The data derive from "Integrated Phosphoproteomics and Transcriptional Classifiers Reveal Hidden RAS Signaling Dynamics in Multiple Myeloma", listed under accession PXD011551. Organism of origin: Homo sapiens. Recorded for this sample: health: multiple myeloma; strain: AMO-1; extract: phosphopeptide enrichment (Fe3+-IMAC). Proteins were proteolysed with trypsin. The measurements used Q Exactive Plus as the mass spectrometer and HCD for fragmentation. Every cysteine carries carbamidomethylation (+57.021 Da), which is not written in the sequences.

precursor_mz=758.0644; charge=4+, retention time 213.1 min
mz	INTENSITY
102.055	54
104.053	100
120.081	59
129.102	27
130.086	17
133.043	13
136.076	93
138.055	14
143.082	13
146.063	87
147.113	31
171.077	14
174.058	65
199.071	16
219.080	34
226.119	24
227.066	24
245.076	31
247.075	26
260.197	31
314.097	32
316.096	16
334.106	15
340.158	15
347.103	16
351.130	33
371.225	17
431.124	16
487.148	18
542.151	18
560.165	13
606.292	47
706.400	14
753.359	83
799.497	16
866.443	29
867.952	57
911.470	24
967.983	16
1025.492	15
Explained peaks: 147.113 (y1 +K) | 260.197 (y2 +L) | 606.292 (y5 +GCE) | 753.359 (y6 +F) | 866.443 (y7 +L) | 867.952 (y14²⁺) | 174.058 (b1 +[Acetyl]-M) | 129.102 (y1-H2O) | 130.086 (y1-NH3) | 371.225 (y3-H2O) | 967.983 (y16-H3PO4²⁺) | 1025.492 (y17-H3PO4²⁺) | 487.148 (b4-H2O) | 146.063 (a1) | 219.080 (internal SM) | 226.119 (internal PQ) | 227.066 (internal ED-H2O) | 245.076 (internal ED) | 247.075 (internal MD) | 316.096 (internal DSM-H2O) | 334.106 (internal DSM) | 347.103 (internal GCE) | 706.400 (internal PLRPQN) | 102.055 (imm. E) | 104.053 (imm. M) | 120.081 (imm. F) | 133.043 (imm. C(cam)) | 136.076 (imm. Y)
Sequences that fit:
1) [Acetyl]-MEDSMDMDMS[Phospho]PLRPQNYLFGCELK (0.65)
2) [Acetyl]-MEDS[Phospho]MDMDMSPLRPQNYLFGCELK (0.25)
Too few site-determining ions to place the modification firmly.
From protein: Nucleophosmin (NPM1, P06748) | Residues: 1-24 | Organism: Homo sapiens | Measured neutral mass: 3028.228 Da